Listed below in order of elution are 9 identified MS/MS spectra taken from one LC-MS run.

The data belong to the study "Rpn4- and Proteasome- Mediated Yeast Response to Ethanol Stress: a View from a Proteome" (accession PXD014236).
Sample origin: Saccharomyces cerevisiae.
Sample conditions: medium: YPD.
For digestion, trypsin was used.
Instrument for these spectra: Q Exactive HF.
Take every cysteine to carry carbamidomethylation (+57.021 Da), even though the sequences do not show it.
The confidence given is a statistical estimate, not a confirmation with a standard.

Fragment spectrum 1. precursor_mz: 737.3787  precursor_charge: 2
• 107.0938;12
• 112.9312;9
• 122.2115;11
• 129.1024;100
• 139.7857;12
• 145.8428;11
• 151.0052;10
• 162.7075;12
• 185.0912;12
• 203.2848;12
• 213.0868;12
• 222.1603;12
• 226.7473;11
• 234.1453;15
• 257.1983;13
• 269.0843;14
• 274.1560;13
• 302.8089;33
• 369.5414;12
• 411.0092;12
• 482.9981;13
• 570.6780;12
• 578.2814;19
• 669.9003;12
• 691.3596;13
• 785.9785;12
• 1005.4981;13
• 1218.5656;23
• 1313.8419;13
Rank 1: KKPDQADLSQESK [strong, 90%]
Matched intensity: 36%
Bonds covered: 5 of 12
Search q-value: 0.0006
Protein match: Serine/threonine-protein kinase RCK2 (RCK2, P38623)
Location: 11-23
Precursor neutral mass: 1472.743 Da
Matched peaks: 129.1024 (y1-H2O), 234.1453 (y2), 257.1983 (b2), 578.2814 (y5), 691.3596 (y6), 1005.4981 (y9)

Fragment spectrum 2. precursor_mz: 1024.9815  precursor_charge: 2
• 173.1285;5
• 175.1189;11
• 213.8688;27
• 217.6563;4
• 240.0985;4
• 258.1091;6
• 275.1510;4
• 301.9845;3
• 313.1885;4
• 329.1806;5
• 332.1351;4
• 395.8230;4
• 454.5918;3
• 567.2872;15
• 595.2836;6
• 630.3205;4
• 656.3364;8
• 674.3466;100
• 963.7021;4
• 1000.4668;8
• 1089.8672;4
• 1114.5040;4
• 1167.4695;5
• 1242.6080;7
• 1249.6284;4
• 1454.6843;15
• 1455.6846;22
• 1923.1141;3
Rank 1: SIQEHPDKNPNDPTATER [strong, 90%]
Matched intensity: 74%
Bonds covered: 7 of 17
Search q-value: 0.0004
Protein match: DnaJ-like protein 1 (DJP1, P40564)
Location: 30-47
Precursor neutral mass: 2047.948 Da
Matched peaks: 173.1285 (a2), 175.1189 (y1), 240.0985 (internal QE-H2O), 258.1091 (internal QE), 329.1806 (b3), 567.2872 (a5), 595.2836 (b5), 656.3364 (y6-H2O), 674.3466 (y6), 1000.4668 (y9), 1114.5040 (y10), 1242.6080 (y11), 1454.6843 (y13), 1455.6846 (y13 iso1)

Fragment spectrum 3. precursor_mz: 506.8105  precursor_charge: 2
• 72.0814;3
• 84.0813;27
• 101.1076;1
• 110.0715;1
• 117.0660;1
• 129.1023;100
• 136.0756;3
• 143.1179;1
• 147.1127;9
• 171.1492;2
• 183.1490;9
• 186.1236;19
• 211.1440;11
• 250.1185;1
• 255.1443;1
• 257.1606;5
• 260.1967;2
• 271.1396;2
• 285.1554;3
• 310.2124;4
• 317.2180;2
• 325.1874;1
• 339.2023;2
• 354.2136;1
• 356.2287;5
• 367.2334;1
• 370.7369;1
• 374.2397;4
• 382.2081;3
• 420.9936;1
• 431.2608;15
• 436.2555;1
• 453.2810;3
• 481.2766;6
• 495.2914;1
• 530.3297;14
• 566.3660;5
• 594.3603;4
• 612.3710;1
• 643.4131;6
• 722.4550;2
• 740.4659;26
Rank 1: SGKPLVGGGIK [very strong, 99%]
Matched intensity: 75%
Bonds covered: 8 of 10
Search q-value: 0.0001
Protein match: Translation machinery-associated protein 7 (TMA7, Q3E764)
Location: 49-59
Precursor neutral mass: 1011.606 Da
Matched peaks: 72.0814 (imm. V), 84.0813 (imm. K-NH3), 101.1076 (imm. K), 117.0660 (a2), 129.1023 (y1-H2O), 147.1127 (y1), 255.1443 (b3-H2O), 260.1967 (y2), 271.1396 (internal VGGG), 285.1554 (internal GGGI), 310.2124 (internal PLV), 317.2180 (y3), 356.2287 (y4-H2O), 367.2334 (internal PLVG), 370.7369 (y8^2+), 374.2397 (y4), 431.2608 (y5), 481.2766 (internal PLVGGG), 530.3297 (y6), 643.4131 (y7), 740.4659 (y8)

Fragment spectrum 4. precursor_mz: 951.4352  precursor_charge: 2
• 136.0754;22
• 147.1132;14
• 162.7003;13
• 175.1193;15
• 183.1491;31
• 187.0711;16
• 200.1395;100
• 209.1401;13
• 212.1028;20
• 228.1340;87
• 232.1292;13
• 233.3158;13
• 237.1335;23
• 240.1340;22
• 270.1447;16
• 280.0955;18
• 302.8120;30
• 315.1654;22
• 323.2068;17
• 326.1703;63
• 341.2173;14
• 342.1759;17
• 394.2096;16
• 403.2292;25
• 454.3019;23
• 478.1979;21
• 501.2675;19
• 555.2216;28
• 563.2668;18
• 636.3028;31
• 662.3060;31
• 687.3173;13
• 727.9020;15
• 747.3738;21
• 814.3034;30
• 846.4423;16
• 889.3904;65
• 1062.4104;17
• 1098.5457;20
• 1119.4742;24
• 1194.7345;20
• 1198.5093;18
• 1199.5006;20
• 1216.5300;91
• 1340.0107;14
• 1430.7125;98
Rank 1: NLLSNGSPPMNDGSDANAK [strong, 90%]
Matched intensity: 38%
Bonds covered: 7 of 18
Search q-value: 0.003
Protein match: mRNA-capping enzyme subunit beta (CET1, O13297)
Location: 118-136
Precursor neutral mass: 1900.856 Da
Matched peaks: 147.1132 (y1), 200.1395 (a2), 228.1340 (b2), 315.1654 (y3-NH3), 323.2068 (b3-H2O), 341.2173 (b3), 403.2292 (y4), 555.2216 (internal PPMND), 662.3060 (y7), 1119.4742 (y11), 1198.5093 (y12-H2O), 1199.5006 (y12-NH3), 1216.5300 (y12)

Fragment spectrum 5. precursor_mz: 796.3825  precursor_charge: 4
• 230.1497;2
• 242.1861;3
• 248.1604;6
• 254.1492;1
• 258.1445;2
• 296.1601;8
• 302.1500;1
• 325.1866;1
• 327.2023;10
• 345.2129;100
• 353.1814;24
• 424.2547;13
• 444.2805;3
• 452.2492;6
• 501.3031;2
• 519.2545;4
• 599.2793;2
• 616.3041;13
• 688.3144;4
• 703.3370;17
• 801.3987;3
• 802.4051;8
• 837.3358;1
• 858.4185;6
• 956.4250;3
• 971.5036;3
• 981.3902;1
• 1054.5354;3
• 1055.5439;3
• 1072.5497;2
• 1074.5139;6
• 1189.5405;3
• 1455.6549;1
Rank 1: KLDEDSIGLTLSPDKDHEDGSQVSPTQDR [strong, 90%]
Matched intensity: 31%
Bonds covered: 13 of 28
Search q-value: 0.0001
Protein match: rRNA-processing protein EFG1 (EFG1, Q3E705)
Location: 188-216
Precursor neutral mass: 3181.501 Da
Matched peaks: 242.1861 (b2), 258.1445 (internal SIG), 519.2545 (y4), 599.2793 (y5-NH3), 616.3041 (y5), 688.3144 (b6), 703.3370 (y6), 801.3987 (b7), 802.4051 (y7), 858.4185 (b8), 971.5036 (b9), 1054.5354 (b10-H2O), 1055.5439 (b10-H2O iso1), 1072.5497 (b10), 1074.5139 (y10), 1189.5405 (y11), 1455.6549 (y13)

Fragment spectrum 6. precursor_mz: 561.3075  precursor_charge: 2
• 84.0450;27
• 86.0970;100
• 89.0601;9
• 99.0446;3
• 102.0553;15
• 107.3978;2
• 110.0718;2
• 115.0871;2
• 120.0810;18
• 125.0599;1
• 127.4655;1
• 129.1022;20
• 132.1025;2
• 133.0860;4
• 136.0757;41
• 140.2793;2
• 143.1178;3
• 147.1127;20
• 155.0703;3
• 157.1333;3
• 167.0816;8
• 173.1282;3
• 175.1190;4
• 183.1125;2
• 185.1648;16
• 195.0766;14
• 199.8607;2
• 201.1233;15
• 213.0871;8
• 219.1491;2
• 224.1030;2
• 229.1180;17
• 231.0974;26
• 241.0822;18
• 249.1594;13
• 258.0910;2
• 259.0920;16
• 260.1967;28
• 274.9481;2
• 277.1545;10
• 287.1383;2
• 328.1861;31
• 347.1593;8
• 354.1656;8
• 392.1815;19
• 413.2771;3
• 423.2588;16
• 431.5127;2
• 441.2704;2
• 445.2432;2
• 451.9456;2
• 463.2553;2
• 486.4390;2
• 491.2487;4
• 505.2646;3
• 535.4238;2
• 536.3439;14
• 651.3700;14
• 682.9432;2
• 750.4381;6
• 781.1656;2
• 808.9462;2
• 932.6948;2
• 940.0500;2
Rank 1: EELVDLYLK [very strong, 99%]
Matched intensity: 76%
Bonds covered: 7 of 8
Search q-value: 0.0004
Protein match: Vacuolar protein sorting-associated protein IST1 (IST1, P53843)
Location: 166-174
Precursor neutral mass: 1120.600 Da
Matched peaks: 84.0450 (imm. E-H2O), 86.0970 (imm. L/I), 102.0553 (a1), 129.1022 (y1-H2O), 136.0757 (imm. Y), 147.1127 (y1), 201.1233 (internal DL-CO), 229.1180 (internal DL), 231.0974 (a2), 241.0822 (b2-H2O), 249.1594 (internal LY-CO), 259.0920 (b2), 260.1967 (y2), 277.1545 (internal LY), 328.1861 (internal LVD), 354.1656 (b3-H2O), 392.1815 (internal DLY), 423.2588 (y3), 441.2704 (internal LVDL), 491.2487 (internal VDLY), 505.2646 (internal DLYL), 536.3439 (y4), 651.3700 (y5), 750.4381 (y6)

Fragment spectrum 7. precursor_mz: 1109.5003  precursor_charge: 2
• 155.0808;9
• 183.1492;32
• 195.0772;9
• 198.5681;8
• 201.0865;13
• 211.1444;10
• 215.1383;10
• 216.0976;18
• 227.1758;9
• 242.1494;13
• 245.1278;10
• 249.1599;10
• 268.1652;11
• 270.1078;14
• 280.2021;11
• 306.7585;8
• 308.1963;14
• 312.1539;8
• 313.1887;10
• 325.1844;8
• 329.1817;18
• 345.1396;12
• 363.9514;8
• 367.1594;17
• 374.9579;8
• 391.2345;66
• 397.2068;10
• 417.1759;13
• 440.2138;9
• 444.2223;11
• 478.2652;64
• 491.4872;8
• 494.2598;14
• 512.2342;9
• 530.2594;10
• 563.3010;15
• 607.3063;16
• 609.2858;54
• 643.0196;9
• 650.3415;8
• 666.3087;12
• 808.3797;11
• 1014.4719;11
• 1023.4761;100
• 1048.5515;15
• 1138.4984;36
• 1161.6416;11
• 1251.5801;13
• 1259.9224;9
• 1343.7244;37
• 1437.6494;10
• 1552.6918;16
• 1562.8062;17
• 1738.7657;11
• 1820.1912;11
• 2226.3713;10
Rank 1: GDPPIGEDWLDSQSNESPFK [very strong, 99%]
Matched intensity: 61%
Bonds covered: 12 of 19
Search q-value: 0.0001
Protein match: Methylenetetrahydrofolate reductase 1 (MET12, P46151)
Location: 109-128
Precursor neutral mass: 2216.986 Da
Matched peaks: 183.1492 (internal PI-CO), 211.1444 (internal PI), 216.0976 (internal SQ), 245.1278 (internal PF), 268.1652 (internal PIG), 270.1078 (b3), 308.1963 (internal PPI), 367.1594 (b4), 391.2345 (y3), 397.2068 (internal PIGE), 478.2652 (y4), 494.2598 (internal PPIGE), 512.2342 (internal PIGED), 607.3063 (y5), 609.2858 (internal PPIGED), 666.3087 (b7), 808.3797 (y7), 1014.4719 (y18-H2O^2+), 1023.4761 (y9), 1138.4984 (y10), 1251.5801 (y11), 1437.6494 (y12), 1552.6918 (y13), 1738.7657 (y15)

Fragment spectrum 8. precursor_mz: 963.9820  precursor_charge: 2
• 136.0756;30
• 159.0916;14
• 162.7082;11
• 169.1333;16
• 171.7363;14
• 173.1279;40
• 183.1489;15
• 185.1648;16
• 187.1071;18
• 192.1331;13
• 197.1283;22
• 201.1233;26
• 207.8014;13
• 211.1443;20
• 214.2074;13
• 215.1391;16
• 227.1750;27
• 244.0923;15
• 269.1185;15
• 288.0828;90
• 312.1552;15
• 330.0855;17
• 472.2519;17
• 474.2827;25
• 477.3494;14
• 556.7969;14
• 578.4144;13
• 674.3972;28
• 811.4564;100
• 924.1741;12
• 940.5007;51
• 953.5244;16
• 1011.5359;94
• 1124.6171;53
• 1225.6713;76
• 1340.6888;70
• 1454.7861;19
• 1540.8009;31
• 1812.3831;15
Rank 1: GDDVSLDTLAEHSIWLR [very strong, 99%]
Matched intensity: 67%
Bonds covered: 10 of 16
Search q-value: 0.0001
Protein match: UBX domain-containing protein 7 (UBX7, P38349)
Location: 42-58
Precursor neutral mass: 1925.949 Da
Matched peaks: 159.0916 (imm. W), 173.1279 (internal SL-CO), 187.1071 (internal VS), 197.1283 (internal TL-H2O), 201.1233 (internal SL), 215.1391 (internal TL), 288.0828 (b3), 474.2827 (y3), 674.3972 (y5), 811.4564 (y6), 940.5007 (y7), 1011.5359 (y8), 1124.6171 (y9), 1225.6713 (y10), 1340.6888 (y11), 1540.8009 (y13)

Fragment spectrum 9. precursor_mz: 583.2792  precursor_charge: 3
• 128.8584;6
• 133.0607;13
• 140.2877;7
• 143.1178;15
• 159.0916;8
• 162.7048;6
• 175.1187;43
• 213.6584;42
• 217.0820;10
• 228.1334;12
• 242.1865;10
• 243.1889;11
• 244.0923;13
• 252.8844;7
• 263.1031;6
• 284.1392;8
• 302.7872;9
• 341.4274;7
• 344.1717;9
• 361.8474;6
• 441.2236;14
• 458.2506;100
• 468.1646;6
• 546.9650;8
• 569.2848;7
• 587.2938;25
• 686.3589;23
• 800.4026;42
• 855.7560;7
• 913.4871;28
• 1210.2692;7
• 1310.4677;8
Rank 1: DQETDFVLNVEPWR [very strong, 99%]
Matched intensity: 67%
Bonds covered: 7 of 13
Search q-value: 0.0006
Protein match: 3-isopropylmalate dehydratase (LEU1, P07264)
Location: 600-613
Precursor neutral mass: 1746.816 Da
Matched peaks: 159.0916 (imm. W), 175.1187 (y1), 217.0820 (internal TD), 228.1334 (internal LN), 244.0923 (b2), 263.1031 (internal DF), 284.1392 (internal PW), 344.1717 (y2-NH3), 441.2236 (y3-NH3), 458.2506 (y3), 569.2848 (y4-H2O), 587.2938 (y4), 686.3589 (y5), 800.4026 (y6), 913.4871 (y7)